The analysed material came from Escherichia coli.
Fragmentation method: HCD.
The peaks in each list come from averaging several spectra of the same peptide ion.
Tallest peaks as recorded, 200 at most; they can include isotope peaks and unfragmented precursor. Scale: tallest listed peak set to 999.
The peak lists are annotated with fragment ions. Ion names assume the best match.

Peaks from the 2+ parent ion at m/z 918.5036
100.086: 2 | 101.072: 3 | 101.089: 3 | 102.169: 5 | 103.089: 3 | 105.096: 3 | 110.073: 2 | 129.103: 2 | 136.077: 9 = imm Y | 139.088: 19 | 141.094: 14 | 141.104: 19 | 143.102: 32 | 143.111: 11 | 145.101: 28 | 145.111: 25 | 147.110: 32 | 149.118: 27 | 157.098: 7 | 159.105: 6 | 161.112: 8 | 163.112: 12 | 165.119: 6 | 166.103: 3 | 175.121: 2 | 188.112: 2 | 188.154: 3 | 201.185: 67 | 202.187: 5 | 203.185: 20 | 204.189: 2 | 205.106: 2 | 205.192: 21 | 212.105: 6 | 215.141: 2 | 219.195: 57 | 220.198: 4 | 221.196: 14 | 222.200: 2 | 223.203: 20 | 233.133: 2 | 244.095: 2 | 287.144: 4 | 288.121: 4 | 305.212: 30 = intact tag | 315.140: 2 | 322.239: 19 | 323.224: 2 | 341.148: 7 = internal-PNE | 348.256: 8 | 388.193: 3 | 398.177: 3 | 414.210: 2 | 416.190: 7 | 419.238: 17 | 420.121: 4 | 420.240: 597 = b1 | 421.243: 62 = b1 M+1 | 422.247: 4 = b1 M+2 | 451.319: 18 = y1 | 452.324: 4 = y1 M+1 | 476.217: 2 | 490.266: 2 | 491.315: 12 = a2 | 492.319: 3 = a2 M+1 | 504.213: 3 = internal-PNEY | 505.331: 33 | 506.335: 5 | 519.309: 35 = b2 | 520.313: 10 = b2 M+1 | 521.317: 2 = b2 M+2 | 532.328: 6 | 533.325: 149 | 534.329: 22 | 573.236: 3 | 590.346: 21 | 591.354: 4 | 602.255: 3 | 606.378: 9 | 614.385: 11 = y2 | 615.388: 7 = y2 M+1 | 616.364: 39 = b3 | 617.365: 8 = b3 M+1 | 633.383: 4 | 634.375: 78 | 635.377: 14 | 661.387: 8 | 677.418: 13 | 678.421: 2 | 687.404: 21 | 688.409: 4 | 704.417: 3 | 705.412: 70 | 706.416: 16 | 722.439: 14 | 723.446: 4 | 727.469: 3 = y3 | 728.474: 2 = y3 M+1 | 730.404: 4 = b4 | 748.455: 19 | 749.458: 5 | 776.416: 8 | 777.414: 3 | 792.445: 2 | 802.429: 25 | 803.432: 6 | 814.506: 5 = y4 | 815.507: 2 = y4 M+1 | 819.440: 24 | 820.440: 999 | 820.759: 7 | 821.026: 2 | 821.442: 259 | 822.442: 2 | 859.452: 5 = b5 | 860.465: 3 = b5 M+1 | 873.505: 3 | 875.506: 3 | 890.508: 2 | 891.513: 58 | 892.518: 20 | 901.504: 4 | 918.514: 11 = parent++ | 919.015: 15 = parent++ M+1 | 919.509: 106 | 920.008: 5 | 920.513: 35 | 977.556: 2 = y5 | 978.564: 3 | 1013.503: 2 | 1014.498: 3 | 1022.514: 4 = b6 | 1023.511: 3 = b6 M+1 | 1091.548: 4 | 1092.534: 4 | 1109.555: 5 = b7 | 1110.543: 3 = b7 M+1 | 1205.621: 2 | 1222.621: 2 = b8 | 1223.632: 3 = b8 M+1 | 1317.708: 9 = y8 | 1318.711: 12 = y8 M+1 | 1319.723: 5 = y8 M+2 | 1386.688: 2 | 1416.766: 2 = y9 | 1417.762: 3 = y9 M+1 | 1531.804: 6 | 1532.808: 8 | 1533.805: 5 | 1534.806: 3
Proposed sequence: [iTRAQ8plex]-DVPNEYSIYK[iTRAQ8plex] (prob. 0.99)
Modifications: an iTRAQ 8-plex tag on the N-terminus and an iTRAQ 8-plex tag on K10
Calculated monoisotopic mass: 1834.9926 Da
Backbone bonds with an ion: 9 of 9
Species: Escherichia coli